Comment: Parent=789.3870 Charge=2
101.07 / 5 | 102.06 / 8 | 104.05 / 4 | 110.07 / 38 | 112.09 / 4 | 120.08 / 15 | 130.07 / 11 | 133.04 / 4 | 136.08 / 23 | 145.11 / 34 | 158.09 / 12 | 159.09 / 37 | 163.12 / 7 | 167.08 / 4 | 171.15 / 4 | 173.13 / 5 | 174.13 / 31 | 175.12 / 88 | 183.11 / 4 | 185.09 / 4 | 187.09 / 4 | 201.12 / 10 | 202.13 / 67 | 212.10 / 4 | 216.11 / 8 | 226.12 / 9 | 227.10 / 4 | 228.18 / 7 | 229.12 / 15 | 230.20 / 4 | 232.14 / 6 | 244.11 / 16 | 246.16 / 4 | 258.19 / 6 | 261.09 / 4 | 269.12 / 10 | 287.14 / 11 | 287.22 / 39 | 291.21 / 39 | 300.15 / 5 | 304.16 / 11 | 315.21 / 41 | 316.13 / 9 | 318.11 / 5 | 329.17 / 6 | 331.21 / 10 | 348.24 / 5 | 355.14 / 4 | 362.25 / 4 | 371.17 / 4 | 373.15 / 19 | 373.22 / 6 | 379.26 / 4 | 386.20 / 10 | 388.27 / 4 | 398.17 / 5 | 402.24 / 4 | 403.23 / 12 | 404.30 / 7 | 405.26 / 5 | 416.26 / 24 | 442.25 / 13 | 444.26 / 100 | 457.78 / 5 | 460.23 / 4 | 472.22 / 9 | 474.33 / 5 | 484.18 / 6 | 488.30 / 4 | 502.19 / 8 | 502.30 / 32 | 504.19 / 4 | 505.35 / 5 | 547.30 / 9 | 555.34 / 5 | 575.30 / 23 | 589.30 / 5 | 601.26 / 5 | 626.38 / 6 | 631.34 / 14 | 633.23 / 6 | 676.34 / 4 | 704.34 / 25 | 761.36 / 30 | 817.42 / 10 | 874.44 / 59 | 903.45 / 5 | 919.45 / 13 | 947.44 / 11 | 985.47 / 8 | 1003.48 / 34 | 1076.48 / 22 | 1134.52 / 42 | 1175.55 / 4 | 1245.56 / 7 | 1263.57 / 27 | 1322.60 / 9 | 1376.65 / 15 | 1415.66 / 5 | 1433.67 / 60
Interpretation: (+144.10)-GLEMEGWEVVER
Certainty: 0.99
Modified residues: an iTRAQ 4-plex tag on the N-terminus; Molecular formula: C66[13C]3H108N17[15N]O22S; Monoisotopic mass: 1576.7677 Da; Matched intensity: 70%; Bond coverage: 11 of 11; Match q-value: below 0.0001; Source protein: DnaJ homolog subfamily C member 11 (Dnajc11, Q5U458); Residues: 85-96; Neutral mass: 1576.759 Da
Ions assigned:
imm(E)	102.06
imm(M)	104.05
imm(R-NH3)	112.09
intact tag	145.11
y1-NH3+	158.09
imm(W)	159.09
a1+	174.13
y1+	175.12
int EV-CO	201.12
b1+	202.13
int GW-CO	216.11
int EV	229.12
int GW	244.11
int EM	261.09
y2-NH3+	287.14
a2+	287.22
y2+	304.16
b2+	315.21
int WE	316.13
int MEG	318.11
int EGW-H2O	355.14
int EGW	373.15
y3-NH3+	386.20
y3+	403.23
a3+	416.26
b3+	444.26
int GWEV	472.22
int EGWE	502.19
y4+	502.30
int MEGW	504.19
a4+	547.30
b4+	575.30
y5+	631.34
a5+	676.34
b5+	704.34
b6+	761.36
y6+	817.42
y7+	874.44
a7+	919.45
b7+	947.44
y8-H2O+	985.47
y8+	1003.48
b8+	1076.48
y9+	1134.52
b9+	1175.55
y10-H2O+	1245.56
y10+	1263.57
y11+	1376.65

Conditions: Organism of origin: Mus musculus. Sample details: material: sperm; itraq mix: Cmtm4 knockout and wild type. The digest was prepared with trypsin. Which instrument? Q Exactive.